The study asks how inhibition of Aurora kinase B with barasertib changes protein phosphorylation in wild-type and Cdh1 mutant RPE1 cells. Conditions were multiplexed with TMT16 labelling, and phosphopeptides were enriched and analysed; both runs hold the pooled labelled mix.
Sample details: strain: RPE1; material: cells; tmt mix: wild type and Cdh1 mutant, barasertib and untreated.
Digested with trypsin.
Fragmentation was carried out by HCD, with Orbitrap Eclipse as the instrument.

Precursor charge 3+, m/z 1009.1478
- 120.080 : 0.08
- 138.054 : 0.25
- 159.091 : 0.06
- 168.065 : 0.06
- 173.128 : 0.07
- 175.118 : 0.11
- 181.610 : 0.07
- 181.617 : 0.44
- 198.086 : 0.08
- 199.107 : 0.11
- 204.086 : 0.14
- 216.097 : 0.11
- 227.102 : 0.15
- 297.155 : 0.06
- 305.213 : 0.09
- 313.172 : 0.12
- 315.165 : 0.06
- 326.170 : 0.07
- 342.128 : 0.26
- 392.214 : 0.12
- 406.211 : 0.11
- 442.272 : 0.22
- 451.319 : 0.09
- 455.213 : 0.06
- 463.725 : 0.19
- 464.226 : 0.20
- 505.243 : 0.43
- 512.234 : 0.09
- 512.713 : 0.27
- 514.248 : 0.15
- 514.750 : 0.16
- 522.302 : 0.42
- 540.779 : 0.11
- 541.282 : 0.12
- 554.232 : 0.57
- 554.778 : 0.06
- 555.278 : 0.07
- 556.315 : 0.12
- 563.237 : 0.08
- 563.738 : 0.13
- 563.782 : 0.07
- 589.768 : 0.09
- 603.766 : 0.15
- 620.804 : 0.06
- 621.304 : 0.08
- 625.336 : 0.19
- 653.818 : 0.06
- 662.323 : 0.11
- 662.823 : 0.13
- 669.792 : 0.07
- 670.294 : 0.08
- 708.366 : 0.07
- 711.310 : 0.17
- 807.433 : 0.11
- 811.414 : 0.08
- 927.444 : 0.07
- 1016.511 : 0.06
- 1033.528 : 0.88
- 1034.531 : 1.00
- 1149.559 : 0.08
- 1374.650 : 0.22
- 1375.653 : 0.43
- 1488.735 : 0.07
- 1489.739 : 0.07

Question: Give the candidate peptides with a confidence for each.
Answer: [TMTpro]-HNS[Phospho]WDTVNTVLPEDPEVADLFSR
Confidence in the match: almost certain, 99%

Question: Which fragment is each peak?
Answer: 175.118 [y1]; 522.302 [y4]; 708.366 [y6]; 807.433 [y7]; 1033.528 [y9]; 1374.650 [y12]; 442.272 [b1]; 556.315 [b2]; 512.713 [b5^2]; 563.237 [b6^2]; 669.792 [b8^2]; 1016.511 [y9-NH3]; 625.336 [b3-H3PO4]; 313.172 [b3-H3PO4^2]; 811.414 [b4-H3PO4]; 406.211 [b4-H3PO4^2]; 463.725 [b5-H3PO4^2]; 514.248 [b6-H3PO4^2]; 554.232 [b6-H2O^2]; 563.782 [b7-H3PO4^2]; 603.766 [b7-H2O^2]; 620.804 [b8-H3PO4^2]; 711.310 [b9-H2O^2]; 198.086 [internal NT-H2O]; 199.107 [internal PE-CO]; 216.097 [internal NT]; 227.102 [internal PE]; 297.155 [internal TVN-H2O]; 315.165 [internal TVN]; 326.170 [internal PEV]; 342.128 [internal PED]; 455.213 [internal LPED]; 512.234 [internal PEVAD]; 120.080 [immonium F]; 159.091 [immonium W]; 305.213 [whole tag]; 464.226 [b5-H3PO4^2+i]; 514.750 [b6-H3PO4^2+i]; 621.304 [b8-H3PO4^2+i]; 670.294 [b8^2+i]; 1034.531 [y9+i]

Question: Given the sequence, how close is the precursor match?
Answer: Error +0.8 ppm vs. calculated m/z 1009.1470.

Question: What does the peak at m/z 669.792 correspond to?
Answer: The peak at m/z 669.792 belongs to b8^2, i.e. the first 8 residues (HNSWDTVN), charge 2+.

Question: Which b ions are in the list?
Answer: b1, b2, b5, b6 and b8.

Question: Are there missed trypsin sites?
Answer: Zero missed sites.